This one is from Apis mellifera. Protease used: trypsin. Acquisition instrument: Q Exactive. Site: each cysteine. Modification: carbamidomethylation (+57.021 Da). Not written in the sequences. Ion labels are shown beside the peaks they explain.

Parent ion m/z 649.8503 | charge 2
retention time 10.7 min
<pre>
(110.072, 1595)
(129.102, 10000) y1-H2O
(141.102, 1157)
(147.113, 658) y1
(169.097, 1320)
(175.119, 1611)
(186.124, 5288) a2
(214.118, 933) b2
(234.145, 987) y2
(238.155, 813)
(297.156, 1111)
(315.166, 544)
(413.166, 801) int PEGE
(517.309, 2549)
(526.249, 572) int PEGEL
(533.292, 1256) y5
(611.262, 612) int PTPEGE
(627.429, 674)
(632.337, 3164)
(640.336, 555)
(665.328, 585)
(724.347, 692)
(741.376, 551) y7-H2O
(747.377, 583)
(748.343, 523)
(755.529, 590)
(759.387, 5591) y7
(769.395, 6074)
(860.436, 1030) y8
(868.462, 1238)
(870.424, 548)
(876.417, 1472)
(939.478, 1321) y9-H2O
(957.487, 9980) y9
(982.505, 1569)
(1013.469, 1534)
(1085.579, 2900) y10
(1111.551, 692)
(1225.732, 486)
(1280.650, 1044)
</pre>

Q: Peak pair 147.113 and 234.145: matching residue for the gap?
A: A difference of 87.032 is observed; it matches serine (S), residue mass 87.032.

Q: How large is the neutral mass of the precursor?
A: Applying (m/z − 1.00728) × 2 yields 1297.686 Da.

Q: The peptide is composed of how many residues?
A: Length: 12 residues.

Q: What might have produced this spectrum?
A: NVKPTPEGELSK
Match confidence: 0.99
Other candidates: none found
Probably mixed in: GKENVHDTIQR [z=2] - y1 (175.119), b3 (315.166), y4 (517.309), y5 (632.337), y6 (769.395), y7 (868.462), y8 (982.505), y9 (1111.551)